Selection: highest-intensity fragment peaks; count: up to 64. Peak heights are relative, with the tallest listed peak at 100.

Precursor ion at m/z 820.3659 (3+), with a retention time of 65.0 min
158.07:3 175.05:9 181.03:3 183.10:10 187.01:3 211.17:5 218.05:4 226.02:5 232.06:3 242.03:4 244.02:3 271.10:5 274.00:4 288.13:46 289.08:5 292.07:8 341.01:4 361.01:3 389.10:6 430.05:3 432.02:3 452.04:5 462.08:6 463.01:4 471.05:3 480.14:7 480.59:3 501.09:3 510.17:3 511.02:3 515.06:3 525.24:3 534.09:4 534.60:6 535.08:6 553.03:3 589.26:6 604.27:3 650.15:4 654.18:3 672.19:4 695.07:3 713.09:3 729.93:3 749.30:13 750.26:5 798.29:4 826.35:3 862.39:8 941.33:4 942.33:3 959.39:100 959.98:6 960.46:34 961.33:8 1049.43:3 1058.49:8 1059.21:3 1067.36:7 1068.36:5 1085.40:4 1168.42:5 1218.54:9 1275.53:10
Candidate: YQC(+57.02)TC(+57.02)LDGSVGC(+57.02)VPLC(+57.02)SVDIR 99%
Modified residues: carbamidomethylation on C3, carbamidomethylation on C5, carbamidomethylation on C12 and carbamidomethylation on C16
Calculated monoisotopic mass: 2458.0749 Da
Cleavages seen: 15 of 20
Precursor neutral mass: 2458.076 Da
Fragment ions:
158.07 3 y(1)-17
175.05 9 y(1)
181.03 3 unknown
183.10 10 unknown
187.01 3 unknown
211.17 5 unknown
218.05 4 unknown
226.02 5 unknown
232.06 3 unknown
242.03 4 unknown
244.02 3 unknown
271.10 5 y(2)-17
274.00 4 unknown
288.13 46 y(2)
289.08 5 unknown
292.07 8 b(2)
341.01 4 unknown
361.01 3 unknown
389.10 6 unknown
430.05 3 unknown
432.02 3 unknown
452.04 5 b(3)
462.08 6 unknown
463.01 4 unknown
471.05 3 unknown
480.14 7 unknown
480.59 3 unknown
501.09 3 unknown
510.17 3 unknown
511.02 3 unknown
515.06 3 unknown
525.24 3 unknown
534.09 4 unknown
534.60 6 unknown
535.08 6 unknown
553.03 3 unknown
589.26 6 y(5)
604.27 3 unknown
650.15 4 unknown
654.18 3 unknown
672.19 4 unknown
695.07 3 unknown
713.09 3 b(5)
729.93 3 unknown
749.30 13 y(6)
750.26 5 y(6)+i
798.29 4 a(6)
826.35 3 b(6)
862.39 8 y(7)
941.33 4 b(7)
942.33 3 b(7)+i
959.39 100 y(8)
959.98 6 unknown
960.46 34 unknown
961.33 8 unknown
1049.43 3 unknown
1058.49 8 y(9)
1059.21 3 unknown
1067.36 7 b(9)-18
1068.36 5 unknown
1085.40 4 b(9)
1168.42 5 unknown
1218.54 9 y(10)
1275.53 10 y(11)

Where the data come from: The digestion used trypsin. Fragmentation method: HCD. Fragment masses are of low resolution, good to about 0.5 m/z.